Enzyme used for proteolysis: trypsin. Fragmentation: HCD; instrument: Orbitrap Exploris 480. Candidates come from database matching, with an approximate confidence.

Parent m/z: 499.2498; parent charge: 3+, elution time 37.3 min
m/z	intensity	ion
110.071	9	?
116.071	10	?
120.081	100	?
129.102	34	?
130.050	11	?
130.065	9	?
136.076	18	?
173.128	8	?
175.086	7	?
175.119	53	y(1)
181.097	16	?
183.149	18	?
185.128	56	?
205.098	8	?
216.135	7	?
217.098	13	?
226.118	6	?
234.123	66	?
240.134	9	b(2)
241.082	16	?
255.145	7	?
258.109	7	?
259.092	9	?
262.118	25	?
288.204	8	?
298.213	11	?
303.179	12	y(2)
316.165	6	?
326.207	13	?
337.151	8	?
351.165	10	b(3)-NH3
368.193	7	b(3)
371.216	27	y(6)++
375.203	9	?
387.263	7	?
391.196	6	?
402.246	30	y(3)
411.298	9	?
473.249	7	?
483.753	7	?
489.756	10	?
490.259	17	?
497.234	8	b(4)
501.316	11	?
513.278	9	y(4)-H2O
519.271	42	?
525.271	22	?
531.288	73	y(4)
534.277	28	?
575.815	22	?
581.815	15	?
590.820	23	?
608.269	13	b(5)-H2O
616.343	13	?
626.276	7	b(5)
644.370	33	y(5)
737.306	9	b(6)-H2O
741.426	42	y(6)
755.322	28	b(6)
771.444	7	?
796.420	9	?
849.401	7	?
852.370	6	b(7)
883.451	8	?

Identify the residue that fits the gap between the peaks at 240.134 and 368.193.
The gap comes to 128.059. The residue that fits is glutamine (Q), residue mass 128.059.

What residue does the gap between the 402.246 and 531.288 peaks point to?
Gap: 129.042 | Match: glutamate (E) | Residue mass: 129.043

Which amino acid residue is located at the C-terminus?
R = arginine.

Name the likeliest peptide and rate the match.
[-17.0265]-QKQEEEPLEVQR - confident, 99%